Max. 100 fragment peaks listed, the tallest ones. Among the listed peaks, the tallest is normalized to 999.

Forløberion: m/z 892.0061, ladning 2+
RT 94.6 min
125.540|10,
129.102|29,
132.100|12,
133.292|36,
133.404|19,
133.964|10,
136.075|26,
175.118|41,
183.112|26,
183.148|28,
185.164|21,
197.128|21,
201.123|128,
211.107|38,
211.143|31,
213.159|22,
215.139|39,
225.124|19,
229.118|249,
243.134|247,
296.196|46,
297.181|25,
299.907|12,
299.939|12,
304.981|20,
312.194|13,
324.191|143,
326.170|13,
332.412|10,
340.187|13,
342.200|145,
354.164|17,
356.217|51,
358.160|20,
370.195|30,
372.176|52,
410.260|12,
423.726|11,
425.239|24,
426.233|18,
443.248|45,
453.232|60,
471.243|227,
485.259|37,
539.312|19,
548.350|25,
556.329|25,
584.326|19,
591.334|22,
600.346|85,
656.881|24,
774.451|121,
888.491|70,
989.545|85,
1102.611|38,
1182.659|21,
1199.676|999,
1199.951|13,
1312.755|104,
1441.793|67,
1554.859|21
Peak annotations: 175.118 y1, 548.350 y4, 774.451 y6, 888.491 y7, 989.545 y8, 1102.611 y9, 1199.676 y10, 600.346 y10 2+, 1312.755 y11, 656.881 y11 2+, 1441.793 y12, 229.118 b2, 342.200 b3, 471.243 b4, 584.326 b5, 1182.659 y10-NH3, 591.334 y10-H2O 2+, 211.107 b2-H2O, 324.191 b3-H2O, 453.232 b4-H2O, 201.123 a2, 443.248 a4, 556.329 a5, 183.148 internal LP-CO, 185.164 internal VI-CO, 197.128 internal LT-H2O, 211.143 internal LP, 213.159 internal VI, 215.139 internal LT, 225.124 internal IE-H2O, 243.134 internal IE, 340.187 internal ELP, 356.217 internal IEL, 426.233 internal PLTN
Sequences that fit:
1) EVIELPLTNPELFLR | very strong
Elemental formula: C83H135N19O24; Theoretical neutral mass: 1781.9927 Da; Error: +2.8 ppm; Cleavages seen: 10 of 14; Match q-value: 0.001; Observed mass: 1781.998 Da; Order not shown by the fragments: E1-V2, P10-E11, L12-L14

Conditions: The digest was prepared with trypsin. MS2 spectra: HCD, acquired on Q Exactive HF-X.